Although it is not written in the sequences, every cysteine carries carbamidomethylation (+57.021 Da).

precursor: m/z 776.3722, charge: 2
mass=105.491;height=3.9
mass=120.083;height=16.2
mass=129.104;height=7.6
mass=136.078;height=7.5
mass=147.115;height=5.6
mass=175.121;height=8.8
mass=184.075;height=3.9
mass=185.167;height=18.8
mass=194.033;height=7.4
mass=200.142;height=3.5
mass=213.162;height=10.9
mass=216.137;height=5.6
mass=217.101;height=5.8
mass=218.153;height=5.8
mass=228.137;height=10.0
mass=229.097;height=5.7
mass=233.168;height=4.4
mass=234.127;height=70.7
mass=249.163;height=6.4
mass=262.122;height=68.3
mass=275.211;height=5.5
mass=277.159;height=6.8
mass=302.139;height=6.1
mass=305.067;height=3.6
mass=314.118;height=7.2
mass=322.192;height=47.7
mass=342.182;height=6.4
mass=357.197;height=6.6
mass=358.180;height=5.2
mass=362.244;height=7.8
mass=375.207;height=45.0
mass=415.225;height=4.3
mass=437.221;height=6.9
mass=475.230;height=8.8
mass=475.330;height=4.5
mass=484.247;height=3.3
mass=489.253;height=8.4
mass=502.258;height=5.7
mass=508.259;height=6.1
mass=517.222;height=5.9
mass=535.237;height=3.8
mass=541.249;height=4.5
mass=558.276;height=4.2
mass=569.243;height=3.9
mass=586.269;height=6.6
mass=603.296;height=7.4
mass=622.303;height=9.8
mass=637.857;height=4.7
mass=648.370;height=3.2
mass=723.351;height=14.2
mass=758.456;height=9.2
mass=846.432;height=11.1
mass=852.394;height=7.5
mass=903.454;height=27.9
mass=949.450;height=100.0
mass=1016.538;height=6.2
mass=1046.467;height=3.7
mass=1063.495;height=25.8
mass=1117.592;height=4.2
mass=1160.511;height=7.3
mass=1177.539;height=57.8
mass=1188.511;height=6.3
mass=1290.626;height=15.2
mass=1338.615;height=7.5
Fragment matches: [(175.12, "y1 +R"), (322.19, "y2 +F"), (437.22, "y3 +D"), (508.26, "y4 +A"), (622.30, "y5 +N"), (723.35, "y6 +T"), (852.39, "y7 +E"), (949.45, "y8 +P"), (475.23, "y8(2+)"), (1063.50, "y9 +N"), (1177.54, "y10 +N"), (1290.63, "y11 +I"), (262.12, "b2 +NF"), (375.21, "b3 +I"), (489.25, "b4 +N"), (603.30, "b5 +N"), (1046.47, "y9-NH3"), (1160.51, "y10-NH3"), (357.20, "b3-H2O"), (358.18, "b3-NH3"), (586.27, "b5-NH3"), (234.13, "a2"), (200.14, "internal IN-CO"), (228.14, "internal IN"), (229.10, "internal NN"), (342.18, "internal INN"), (120.08, "imm F")]
Candidate sequences: {"NFINNPETNADFR": 0.99}
Theoretical neutral mass: 1550.7114 Da
Share of listed intensity explained: 70%
Bonds covered: 11 of 12
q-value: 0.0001

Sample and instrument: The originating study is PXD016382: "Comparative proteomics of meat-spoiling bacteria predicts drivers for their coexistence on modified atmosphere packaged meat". Conditions of this sample: material: bacterial cells; medium: meat simulation medium; time: exponential growth phase. Digestion protease: trypsin. For these measurements the instrument was Q Exactive HF-X and fragmentation was done by HCD.